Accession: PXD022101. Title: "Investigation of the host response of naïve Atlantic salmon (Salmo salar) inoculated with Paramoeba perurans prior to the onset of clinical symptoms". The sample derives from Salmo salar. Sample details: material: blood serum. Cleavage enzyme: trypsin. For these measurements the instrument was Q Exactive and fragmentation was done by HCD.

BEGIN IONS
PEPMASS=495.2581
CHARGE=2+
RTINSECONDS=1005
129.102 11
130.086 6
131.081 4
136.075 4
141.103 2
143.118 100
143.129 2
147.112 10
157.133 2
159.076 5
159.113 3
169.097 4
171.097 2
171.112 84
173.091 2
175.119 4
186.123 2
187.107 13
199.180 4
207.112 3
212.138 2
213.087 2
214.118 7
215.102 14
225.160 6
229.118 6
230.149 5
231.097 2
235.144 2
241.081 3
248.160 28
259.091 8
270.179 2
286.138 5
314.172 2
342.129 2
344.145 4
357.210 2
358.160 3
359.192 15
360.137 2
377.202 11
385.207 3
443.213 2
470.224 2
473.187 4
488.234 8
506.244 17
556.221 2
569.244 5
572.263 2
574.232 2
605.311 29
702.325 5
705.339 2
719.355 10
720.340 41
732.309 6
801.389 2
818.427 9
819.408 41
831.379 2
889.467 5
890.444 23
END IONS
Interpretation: VAVN(+0.98)VEETK
P(correct): 99%
Lower-ranked matches: none found
Formula: C42H72N10O17
Stretches of unproven order: none
Ions assigned: 129.102 y1-H2O | 130.086 y1-NH3 | 143.118 a2 | 147.112 y1 | 171.112 b2 | 187.107 int. VN(+0.98)-CO | 213.087 int. ET-H2O | 215.102 int. VN(+0.98) | 229.118 int. VE | 230.149 y2-H2O | 231.097 int. ET | 241.081 int. EE-H2O | 248.160 y2 | 259.091 int. EE | 270.179 b3 | 286.138 int. AVN(+0.98) | 314.172 int. VN(+0.98)V | 342.129 int. EET-H2O | 344.145 int. N(+0.98)VE | 357.210 a4 | 358.160 int. VEE | 359.192 y3-H2O | 360.137 int. EET | 377.202 y3 | 385.207 b4 | 443.213 int. VN(+0.98)VE | 473.187 int. N(+0.98)VEE | 488.234 y4-H2O | 506.244 y4 | 605.311 y5 | 702.325 y6-H2O | 720.340 y6 | 801.389 y7-H2O | 819.408 y7 | 890.444 y8